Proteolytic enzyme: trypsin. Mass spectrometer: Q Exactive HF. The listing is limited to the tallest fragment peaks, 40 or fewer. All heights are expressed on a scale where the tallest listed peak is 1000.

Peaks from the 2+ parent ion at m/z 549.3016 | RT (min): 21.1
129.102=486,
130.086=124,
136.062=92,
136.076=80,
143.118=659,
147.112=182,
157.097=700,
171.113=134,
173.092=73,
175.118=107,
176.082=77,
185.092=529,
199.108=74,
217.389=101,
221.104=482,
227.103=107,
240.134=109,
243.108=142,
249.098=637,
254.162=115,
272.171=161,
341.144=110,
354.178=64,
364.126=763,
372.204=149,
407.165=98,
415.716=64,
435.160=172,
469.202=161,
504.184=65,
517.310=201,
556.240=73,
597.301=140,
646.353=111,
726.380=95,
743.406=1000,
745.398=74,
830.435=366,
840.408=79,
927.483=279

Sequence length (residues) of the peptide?
It contains 10 residues.

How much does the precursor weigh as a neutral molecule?
Evaluating 2 × (m/z − 1.00728) gives 1096.589 Da.

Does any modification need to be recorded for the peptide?
None.

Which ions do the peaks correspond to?
y1+ +K = 147.112; y4+ +NQK = 517.310; y5+ +E = 646.353; y6+ +P = 743.406; y6++ = 372.204; y7+ +S = 830.435; y7++ = 415.716; y8+ +P = 927.483; b2+ +AV = 171.113; y1-H2O+ = 129.102; y1-NH3+ = 130.086; y6-NH3+ = 726.380; a2+ = 143.118; internal PEN = 341.144; internal PENQ = 469.202; internal PENQK = 597.301

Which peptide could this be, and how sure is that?
AVPSPENQKK
Estimated probability: 0.99

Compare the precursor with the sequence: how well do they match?
Since the calculated m/z is 549.3011, the error works out to +0.9 ppm.